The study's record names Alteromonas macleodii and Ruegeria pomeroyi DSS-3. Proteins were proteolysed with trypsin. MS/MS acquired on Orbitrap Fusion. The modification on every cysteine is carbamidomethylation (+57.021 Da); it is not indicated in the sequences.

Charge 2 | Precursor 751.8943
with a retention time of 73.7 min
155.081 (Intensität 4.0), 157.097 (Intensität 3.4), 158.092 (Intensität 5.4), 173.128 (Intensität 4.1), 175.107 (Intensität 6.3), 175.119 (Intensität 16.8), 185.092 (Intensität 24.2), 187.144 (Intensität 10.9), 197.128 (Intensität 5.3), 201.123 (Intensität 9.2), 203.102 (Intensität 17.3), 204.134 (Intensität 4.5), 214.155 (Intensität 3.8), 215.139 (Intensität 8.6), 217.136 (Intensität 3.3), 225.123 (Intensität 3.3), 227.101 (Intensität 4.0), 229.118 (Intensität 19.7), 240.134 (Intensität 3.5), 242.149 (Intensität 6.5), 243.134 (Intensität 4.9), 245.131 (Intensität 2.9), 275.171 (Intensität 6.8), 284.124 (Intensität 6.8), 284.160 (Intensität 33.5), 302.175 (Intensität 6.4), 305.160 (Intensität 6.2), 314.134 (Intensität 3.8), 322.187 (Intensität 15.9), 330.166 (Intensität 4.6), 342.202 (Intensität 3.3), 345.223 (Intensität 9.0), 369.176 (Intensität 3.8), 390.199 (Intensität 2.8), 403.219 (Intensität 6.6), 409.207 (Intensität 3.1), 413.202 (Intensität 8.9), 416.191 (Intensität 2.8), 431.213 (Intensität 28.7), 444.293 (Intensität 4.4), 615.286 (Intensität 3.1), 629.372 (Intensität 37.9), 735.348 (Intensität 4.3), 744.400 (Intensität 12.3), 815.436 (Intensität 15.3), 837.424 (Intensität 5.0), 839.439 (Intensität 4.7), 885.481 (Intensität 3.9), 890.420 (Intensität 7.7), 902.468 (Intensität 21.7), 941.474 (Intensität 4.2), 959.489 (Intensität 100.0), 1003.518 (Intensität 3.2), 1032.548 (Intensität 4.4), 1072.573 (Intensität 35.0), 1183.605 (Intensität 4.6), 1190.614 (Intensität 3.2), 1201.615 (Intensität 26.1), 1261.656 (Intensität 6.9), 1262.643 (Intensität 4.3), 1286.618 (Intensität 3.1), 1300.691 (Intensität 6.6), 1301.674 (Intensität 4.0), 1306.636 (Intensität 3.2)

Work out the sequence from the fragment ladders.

The precursor is at m/z 751.8943, its charge is 2+, and its neutral mass is 1501.774 Da.

y-ion ladder, read starting at the C-terminus, from H2O plus a proton (19.018):
y1 175.119: +156.101 = R
y3 345.223: +170.104 = a gap that could be A + V, or G + L/I
y4 444.293: +99.070 = V
y6 629.372: +185.079 = a gap that could be A + N, or G + Q
y7 744.400: +115.028 = D
y8 815.436: +71.036 = A
y9 902.468: +87.032 = S
y10 959.489: +57.021 = G
y11 1072.573: +113.084 = L/I
y12 1201.615: +129.042 = E
y13 1300.691: +99.076 = V
From the final y ion to the whole peptide (MH+): 202.09 = a gap that could be A + M, or T + T

Here is the b series, read from the N-terminus and starting from a proton (1.007):
b2 203.102: +202.095 = a gap that could be A + M, or T + T
b4 431.213: +228.111 = a gap that could be D + L/I, or E + V, or M + P

Putting the steps together: {202.095}VELGSAD{185.079}V{170.104}R. This is not a full sequence. L is written for L/I.

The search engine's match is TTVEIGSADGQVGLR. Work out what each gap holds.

202.095 Da is TT, whose residues add up to 202.095.
185.079 Da is GQ, whose residues add up to 185.080.
170.104 Da is GL, whose residues add up to 170.106.
Total: 1501.774 Da calculated, 1501.774 Da from the precursor.

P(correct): 0.99
Peak annotations: 157.097 VG internal; 158.092 y1-NH3+; 173.128 TV-CO internal; 175.107 a2+; 175.119 y1+; 185.092 b2-H2O+; 201.123 TV internal; 203.102 b2+; 215.139 EI-CO internal; 225.123 EI-H2O internal; 229.118 VE internal; 243.134 EI internal; 284.160 b3-H2O+; 330.166 TVE internal; 342.202 VEI internal; 345.223 y3+; 403.219 a4+; 413.202 b4-H2O+; 431.213 b4+; 444.293 y4+; 629.372 y6+; 744.400 y7+; 815.436 y8+; 902.468 y9+; 941.474 y10-H2O+; 959.489 y10+; 1072.573 y11+; 1183.605 y12-H2O+; 1201.615 y12+; 1300.691 y13+